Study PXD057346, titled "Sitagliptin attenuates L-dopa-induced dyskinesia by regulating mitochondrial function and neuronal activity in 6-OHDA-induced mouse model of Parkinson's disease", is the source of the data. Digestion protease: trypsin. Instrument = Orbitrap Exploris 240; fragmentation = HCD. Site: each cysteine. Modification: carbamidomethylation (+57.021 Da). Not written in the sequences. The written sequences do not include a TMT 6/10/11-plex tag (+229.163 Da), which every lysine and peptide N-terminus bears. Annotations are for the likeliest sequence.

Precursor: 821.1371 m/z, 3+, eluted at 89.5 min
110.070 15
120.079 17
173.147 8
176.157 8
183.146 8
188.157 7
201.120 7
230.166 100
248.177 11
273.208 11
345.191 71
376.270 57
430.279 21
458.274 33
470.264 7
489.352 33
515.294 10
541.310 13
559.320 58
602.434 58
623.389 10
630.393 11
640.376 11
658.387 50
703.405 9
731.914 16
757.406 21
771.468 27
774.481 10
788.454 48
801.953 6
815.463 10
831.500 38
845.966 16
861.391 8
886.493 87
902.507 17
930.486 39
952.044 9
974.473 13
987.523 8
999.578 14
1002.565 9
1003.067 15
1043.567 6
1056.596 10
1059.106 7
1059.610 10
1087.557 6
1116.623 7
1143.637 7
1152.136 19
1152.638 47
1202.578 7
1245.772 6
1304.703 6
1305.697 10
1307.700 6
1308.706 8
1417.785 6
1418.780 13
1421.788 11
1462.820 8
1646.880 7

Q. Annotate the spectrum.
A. 201.120: int TV, 230.166: tag ion, 345.191: b1, 376.270: y1, 430.279: a2, 458.274: b2, 489.352: y2, 541.310: b3-H2O, 559.320: b3, 602.434: y3, 623.389: y8++, 630.393: a4, 640.376: b4-H2O, 658.387: b4, 703.405: y9++, 731.914: y10++, 771.468: b5, 774.481: y5, 788.454: y11++, 815.463: parent-NH3+++, 831.500: y6, 845.966: y12++, 886.493: b6, 902.507: y13++, 930.486: b14++, 952.044: y14++, 999.578: b7, 1002.565: y15++, 1003.067: y15++ M+1, 1043.567: b16++, 1056.596: b8, 1059.106: y16++, 1059.610: y16++ M+1, 1245.772: y8, 1462.820: y10

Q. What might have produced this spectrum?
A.
1. DITVLDLGCGKGGDLLK	very high, 99%

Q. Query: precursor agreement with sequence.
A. Since the calculated m/z is 821.1483, the error works out to -13.6 ppm.

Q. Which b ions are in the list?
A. b1, b2, b3, b4, b5, b6, b7, b8, b14 and b16.

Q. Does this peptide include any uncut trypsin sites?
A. The number of missed sites is 1: after K11.